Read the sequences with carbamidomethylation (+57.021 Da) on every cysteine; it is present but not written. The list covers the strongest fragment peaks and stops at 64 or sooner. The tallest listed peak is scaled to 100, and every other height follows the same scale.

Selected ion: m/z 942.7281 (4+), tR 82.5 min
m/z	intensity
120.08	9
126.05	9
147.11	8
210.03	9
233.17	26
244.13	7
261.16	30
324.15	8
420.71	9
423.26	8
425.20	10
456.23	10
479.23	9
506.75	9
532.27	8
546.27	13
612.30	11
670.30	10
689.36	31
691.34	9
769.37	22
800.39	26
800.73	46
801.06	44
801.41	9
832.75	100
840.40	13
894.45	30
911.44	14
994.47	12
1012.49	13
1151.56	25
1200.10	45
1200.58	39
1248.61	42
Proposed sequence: IFPPETSASVAATPPPSTASAPAAVNSSASADKPLSNMK (uncertain, 60%); or another sequence or form (uncertain, 40%)
Neutral mass: 3766.883 Da
Labelled peaks: y1 at 147.11, y4 at 479.23, y6 at 689.36, y12 at 1248.61, y18^2 at 894.45, y24^2 at 1151.56, y25^2 at 1200.10, y25^3 at 800.39, y26^3 at 832.75, b2 at 261.16, y16-H2O^2 at 801.41, a2 at 233.17, internal-DK at 244.13, internal-PPE at 324.15, internal-PPET at 425.20, Imm-F at 120.08

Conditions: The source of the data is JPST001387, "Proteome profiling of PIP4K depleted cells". Organism(s): Homo sapiens. Recorded for this sample: strain: U2OS; material: cells. Enzyme: trypsin. Measured on Q Exactive.